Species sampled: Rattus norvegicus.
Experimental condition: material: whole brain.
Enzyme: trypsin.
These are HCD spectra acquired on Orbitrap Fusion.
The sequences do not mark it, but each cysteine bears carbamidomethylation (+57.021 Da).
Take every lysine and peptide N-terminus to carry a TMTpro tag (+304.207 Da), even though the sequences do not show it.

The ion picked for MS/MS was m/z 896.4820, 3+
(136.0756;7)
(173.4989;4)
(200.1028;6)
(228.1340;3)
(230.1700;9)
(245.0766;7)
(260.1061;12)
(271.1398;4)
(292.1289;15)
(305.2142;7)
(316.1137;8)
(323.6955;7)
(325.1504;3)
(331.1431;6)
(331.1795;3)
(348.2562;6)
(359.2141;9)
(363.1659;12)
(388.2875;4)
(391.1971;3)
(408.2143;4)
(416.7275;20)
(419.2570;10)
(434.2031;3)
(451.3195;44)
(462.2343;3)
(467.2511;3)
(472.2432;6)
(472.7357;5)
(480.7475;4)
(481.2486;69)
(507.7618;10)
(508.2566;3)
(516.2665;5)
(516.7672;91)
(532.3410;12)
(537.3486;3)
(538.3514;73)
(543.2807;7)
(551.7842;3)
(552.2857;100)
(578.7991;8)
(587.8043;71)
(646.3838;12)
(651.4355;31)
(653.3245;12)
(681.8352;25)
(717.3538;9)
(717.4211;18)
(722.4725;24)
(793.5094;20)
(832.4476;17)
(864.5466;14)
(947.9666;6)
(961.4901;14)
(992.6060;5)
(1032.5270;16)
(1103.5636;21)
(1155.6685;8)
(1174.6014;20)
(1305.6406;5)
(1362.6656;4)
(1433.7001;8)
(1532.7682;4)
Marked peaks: 136.0756 is immonium Y, 228.1340 is int(GAV), 260.1061 is int(AMG), 271.1398 is int(QAA), 305.2142 is cleaved tag, 316.1137 is int(ADE), 331.1431 is int(AAMG), 363.1659 is int(YQA), 391.1971 is int(VYQ), 419.2570 is b1, 434.2031 is int(YQAA), 451.3195 is y1, 462.2343 is int(AVYQ), 532.3410 is b2, 538.3514 is y2, 646.3838 is b3, 651.4355 is y3, 717.4211 is b4, 722.4725 is y4, 793.5094 is y5, 832.4476 is b5, 864.5466 is y6, 961.4901 is b6, 992.6060 is y7, 1032.5270 is b7, 1103.5636 is b8, 1155.6685 is y8, 1174.6014 is b9, 1305.6406 is b10, 1362.6656 is b11, 1433.7001 is b12, 1532.7682 is b13
Peptide: NINADEAAAMGAVYQAAALSK
Assignment confidence: high, 99%
Modified residues: only the fixed ones | Error: -0.1 ppm | Intensity explained: 46% | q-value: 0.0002 | Protein match: Hypoxia up-regulated protein 1 (Hyou1, Q63617) | Position in protein: 408-428 | Observed mass: 2686.424 Da